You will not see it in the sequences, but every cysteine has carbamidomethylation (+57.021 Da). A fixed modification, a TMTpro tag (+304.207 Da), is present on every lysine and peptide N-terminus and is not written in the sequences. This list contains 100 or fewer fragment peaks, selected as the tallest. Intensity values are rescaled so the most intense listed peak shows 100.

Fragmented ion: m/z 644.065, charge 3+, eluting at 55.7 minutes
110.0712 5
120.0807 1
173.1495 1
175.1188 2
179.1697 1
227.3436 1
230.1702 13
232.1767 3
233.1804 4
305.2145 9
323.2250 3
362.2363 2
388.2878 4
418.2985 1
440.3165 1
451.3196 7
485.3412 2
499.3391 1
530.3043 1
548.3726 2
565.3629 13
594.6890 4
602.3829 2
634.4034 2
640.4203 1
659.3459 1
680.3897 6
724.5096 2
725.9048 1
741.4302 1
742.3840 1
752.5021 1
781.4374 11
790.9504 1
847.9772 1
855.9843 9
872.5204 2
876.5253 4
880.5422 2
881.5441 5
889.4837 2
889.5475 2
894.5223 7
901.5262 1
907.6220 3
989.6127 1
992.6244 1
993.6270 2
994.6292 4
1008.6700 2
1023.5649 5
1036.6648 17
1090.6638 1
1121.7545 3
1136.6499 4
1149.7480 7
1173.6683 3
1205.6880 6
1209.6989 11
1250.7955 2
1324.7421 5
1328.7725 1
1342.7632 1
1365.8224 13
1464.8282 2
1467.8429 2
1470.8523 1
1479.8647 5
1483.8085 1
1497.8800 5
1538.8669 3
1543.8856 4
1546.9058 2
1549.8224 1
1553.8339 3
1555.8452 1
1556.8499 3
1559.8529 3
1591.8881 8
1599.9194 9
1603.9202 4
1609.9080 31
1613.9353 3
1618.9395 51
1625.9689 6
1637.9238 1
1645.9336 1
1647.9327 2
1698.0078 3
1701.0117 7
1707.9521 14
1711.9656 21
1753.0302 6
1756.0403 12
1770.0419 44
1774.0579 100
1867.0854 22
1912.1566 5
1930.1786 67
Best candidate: GKLEITDNK (0.99)
Modifications: only the fixed ones
Formula: C67[13C]21H151N15[15N]6O25
Theoretical neutral mass: 1929.1717 Da
Explained intensity: 26%
Cleavages seen: 8 of 8
Measured neutral mass: 1929.173 Da
Residues the ladder does not order: none
Ion assignments: {"whole tag": 305.21, "b1": 362.24, "y1": 451.32, "y2": 565.36, "y3": 680.39, "y4": 781.44, "y5": 894.52, "b3": 907.62, "a4": 1008.67, "y6": 1023.56, "b4": 1036.66, "a5": 1121.75, "y7": 1136.65, "b5": 1149.75, "b6": 1250.80, "b7": 1365.82, "b8": 1479.86, "precursor": 1930.18}

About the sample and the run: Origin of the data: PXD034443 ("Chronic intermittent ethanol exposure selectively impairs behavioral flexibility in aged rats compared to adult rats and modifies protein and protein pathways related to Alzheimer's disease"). This sample is of Rattus norvegicus origin. Experimental condition: material: hippocampus; time: young adult (8 weeks old at start); tmt mix: ethanol gavage and water gavage rats; fraction: 9. Digest: trypsin. The peptides were measured on Q Exactive HF.